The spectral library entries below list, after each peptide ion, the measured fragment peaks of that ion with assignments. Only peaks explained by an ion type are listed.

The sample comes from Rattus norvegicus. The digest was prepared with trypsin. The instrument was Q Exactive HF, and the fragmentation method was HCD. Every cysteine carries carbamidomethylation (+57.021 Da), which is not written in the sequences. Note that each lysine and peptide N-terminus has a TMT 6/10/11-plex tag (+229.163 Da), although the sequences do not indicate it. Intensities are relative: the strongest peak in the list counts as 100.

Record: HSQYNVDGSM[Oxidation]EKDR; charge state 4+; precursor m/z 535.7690
110.07 100 imm. H
136.08 63 imm. Y
175.12 52 y(1)
230.17 58 tag ion
282.66 20 b(3)-18(2+)
291.66 35 b(3)(2+)
367.23 39 b(1)
373.20 15 b(4)(2+)
430.22 22 b(5)(2+)
436.25 14 b(2)-18
454.26 22 b(2)
559.78 32 y(8)-64(2+)
582.32 46 b(3)
591.78 27 y(8)(2+)
Confidence: secure

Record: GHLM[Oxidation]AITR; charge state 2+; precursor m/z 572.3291
110.07 15 imm. H
112.09 3 imm. R-17
158.09 3 y(1)-17
175.12 20 y(1)
230.17 13 tag ion
259.14 8 y(2)-17
287.19 4 b(1)
342.69 4 b(4)(2+)
372.23 2 y(3)-17
378.21 3 b(5)(2+)
396.26 5 a(2)
424.25 2 b(2)
509.34 2 a(3)
537.33 3 b(3)
540.33 100 precursor-64(2+)
543.33 3 y(5)-64
563.32 2 precursor-18(2+)
620.38 2 b(4)-64
691.41 3 b(5)-64
804.50 2 b(6)-64
850.48 2 b(6)-18
Confidence: secure

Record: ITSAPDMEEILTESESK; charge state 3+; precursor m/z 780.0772
102.06 24 imm. E
104.05 28 imm. M
197.13 9 LT-18 internal
203.10 6 TE-28 internal
213.09 18 PD internal
215.14 14 LT internal
230.17 28 tag ion
231.10 12 TE internal
241.08 8 EE-18 internal
259.09 30 EE internal
261.09 12 ME internal
343.26 10 b(1)
344.13 5 PDM internal
376.28 55 y(1)
390.13 10 MEE internal
444.30 7 b(2)
463.31 95 y(2)
473.17 26 PDME internal
531.34 9 b(3)
584.36 9 b(4)-18
592.35 47 y(3)
661.37 9 y(4)-18
679.38 100 y(4)
790.42 11 y(5)-18
808.43 53 y(5)
814.45 84 b(6)
891.46 11 y(6)-18
909.47 78 y(6)
945.49 43 b(7)
1004.55 11 y(7)-18
1022.56 33 y(7)
1074.54 27 b(8)
1203.58 98 b(9)
1316.66 21 b(10)
Confidence: secure

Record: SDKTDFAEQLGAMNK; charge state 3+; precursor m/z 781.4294
102.06 14 imm. E
120.08 16 imm. F
230.17 91 tag ion
334.14 23 DFA internal
376.28 68 y(1)
432.23 14 b(2)
490.32 37 y(2)
503.29 92 b(5)(2+)
576.82 13 b(6)(2+)
612.34 25 b(7)(2+)
621.36 34 y(3)
676.86 38 b(8)(2+)
692.40 25 y(4)
740.89 92 b(9)(2+)
749.42 100 y(5)
775.43 20 precursor-18(3+)
775.76 37 precursor-17(3+)
797.43 46 b(10)(2+)
825.94 31 b(11)(2+)
861.46 23 b(12)(2+)
862.50 36 y(6)
990.56 12 y(7)
1005.55 11 b(5)
1119.61 10 y(8)
1337.71 16 y(10)
Confidence: secure

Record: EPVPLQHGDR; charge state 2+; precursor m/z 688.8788
110.07 29 imm. H
112.09 6 imm. R-17
175.12 64 y(1)
230.17 70 tag ion
290.15 5 y(2)
331.22 39 a(1)
359.21 100 b(1)
411.72 8 y(7)(2+)
456.27 8 b(2)
527.34 10 a(3)
555.34 25 b(3)
679.87 19 precursor-18(2+)
680.37 24 precursor-17(2+)
822.43 25 y(7)
893.53 11 b(6)
1018.54 87 y(9)
1202.63 17 b(9)
Confidence: probable